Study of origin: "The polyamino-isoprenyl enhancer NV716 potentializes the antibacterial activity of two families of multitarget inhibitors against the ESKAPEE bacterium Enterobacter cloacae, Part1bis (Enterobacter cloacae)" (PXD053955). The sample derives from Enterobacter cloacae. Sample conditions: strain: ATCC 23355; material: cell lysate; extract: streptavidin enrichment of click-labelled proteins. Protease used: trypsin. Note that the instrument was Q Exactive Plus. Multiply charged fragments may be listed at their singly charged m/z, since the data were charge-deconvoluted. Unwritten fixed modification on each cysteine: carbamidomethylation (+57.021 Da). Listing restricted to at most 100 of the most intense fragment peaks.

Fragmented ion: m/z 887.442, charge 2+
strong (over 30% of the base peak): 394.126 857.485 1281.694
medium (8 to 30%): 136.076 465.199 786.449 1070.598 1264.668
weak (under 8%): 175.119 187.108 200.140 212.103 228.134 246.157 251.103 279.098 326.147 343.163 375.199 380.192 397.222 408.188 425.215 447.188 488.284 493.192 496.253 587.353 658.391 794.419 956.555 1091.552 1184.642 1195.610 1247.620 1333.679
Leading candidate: YDDVPNNVAQAVIEAR - 99%
Modifications: none; Chemical formula: C76H120N22O27; Explained intensity: 93%; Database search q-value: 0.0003; Precursor neutral mass: 1772.869 Da; Residues whose order the peaks leave open: Y1-D2
Annotation: 175.119 [y1] | 246.157 [y2] | 375.199 [y3] | 488.284 [y4] | 587.353 [y5] | 658.391 [y6] | 786.449 [y7] | 857.485 [y8] | 956.555 [y9] | 1070.598 [y10] | 1184.642 [y11] | 1281.694 [y12] | 279.098 [b2] | 394.126 [b3] | 493.192 [b4] | 1264.668 [y12-NH3] | 251.103 [a2] | 465.199 [a4] | 212.103 [internal PN] | 326.147 [internal PNN] | 425.215 [internal VPNN] | 496.253 [internal PNNVA] | 136.076 [imm Y]